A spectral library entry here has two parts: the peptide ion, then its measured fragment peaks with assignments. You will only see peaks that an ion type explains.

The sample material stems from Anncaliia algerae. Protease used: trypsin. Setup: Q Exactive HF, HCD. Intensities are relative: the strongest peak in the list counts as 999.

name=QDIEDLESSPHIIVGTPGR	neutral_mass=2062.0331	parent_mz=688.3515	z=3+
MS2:
101.07 | 418 <a1>; 102.06 | 365 <imm(E)>; 110.07 | 384 <imm(H)>;
175.12 | 324 <y1>; 215.14 | 261 <internal-IE-CO>; 216.10 | 403 <a2>;
226.08 | 355 <b2-H2O>; 227.07 | 272 <b2-NH3>; 235.12 | 370 <internal-PH>;
243.13 | 264 <internal-IE>; 244.09 | 680 <b2>; 329.19 | 395 <y3>;
339.17 | 160 <b3-H2O>; 475.28 | 398 <y9 2+>; 487.26 | 687 <y5>;
523.81 | 294 <y10 2+>; 586.33 | 647 <y6>; 610.84 | 329 <y12 2+>;
617.27 | 400 <b11-H2O 2+>; 666.86 | 206 <y13-NH3 2+>; 673.81 | 184 <b12-H2O 2+>;
675.36 | 244 <y13 2+>; 699.42 | 999 <y7>; 780.41 | 190 <y15-H2O 2+>;
789.41 | 356 <y15 2+>; 812.49 | 527 <y8>; 853.94 | 289 <y16 2+>;
1046.60 | 514 <y10>
//
Probability correct: 0.99